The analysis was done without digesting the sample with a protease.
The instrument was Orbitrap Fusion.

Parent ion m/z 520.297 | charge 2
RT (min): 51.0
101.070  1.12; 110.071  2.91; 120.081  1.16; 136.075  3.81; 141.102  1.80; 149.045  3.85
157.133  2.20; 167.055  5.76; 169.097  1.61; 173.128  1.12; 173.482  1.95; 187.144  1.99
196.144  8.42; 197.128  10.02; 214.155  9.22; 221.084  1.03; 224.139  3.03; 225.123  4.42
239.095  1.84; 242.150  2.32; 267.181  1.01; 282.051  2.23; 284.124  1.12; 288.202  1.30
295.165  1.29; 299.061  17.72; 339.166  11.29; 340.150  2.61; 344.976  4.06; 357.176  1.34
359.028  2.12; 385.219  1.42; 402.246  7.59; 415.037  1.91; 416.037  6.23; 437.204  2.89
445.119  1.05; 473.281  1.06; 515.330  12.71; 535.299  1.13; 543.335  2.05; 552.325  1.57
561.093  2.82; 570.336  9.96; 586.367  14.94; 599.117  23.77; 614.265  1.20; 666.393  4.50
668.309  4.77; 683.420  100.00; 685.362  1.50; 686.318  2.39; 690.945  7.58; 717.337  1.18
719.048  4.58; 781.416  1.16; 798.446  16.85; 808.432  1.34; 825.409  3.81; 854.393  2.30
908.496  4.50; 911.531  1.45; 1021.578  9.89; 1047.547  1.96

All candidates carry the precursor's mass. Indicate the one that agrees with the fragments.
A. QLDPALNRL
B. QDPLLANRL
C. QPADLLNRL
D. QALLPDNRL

Option A, QLDPALNRL. Match counts for b and y ions: 10 for A, 6 for B, 5 for C and 4 for D.

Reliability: 0.98
Ion assignments: y6 (683.420), y7 (798.446), y5 (586.367), y4 (515.330), b3-H2O (339.166), a2 (214.155), y3 (402.246), y6-NH3 (666.393), b8 (908.496), b2-NH3 (225.123), b2-H2O (224.139), b4-NH3 (437.204), b3-NH3 (340.150), b2 (242.150), internal PA-CO (141.102), internal PA (169.097), internal PALNR (552.325), y8 (911.531), y3-NH3 (385.219), b3 (357.176), y2 (288.202), y7-NH3 (781.416), internal DPA (284.124), a1 (101.070)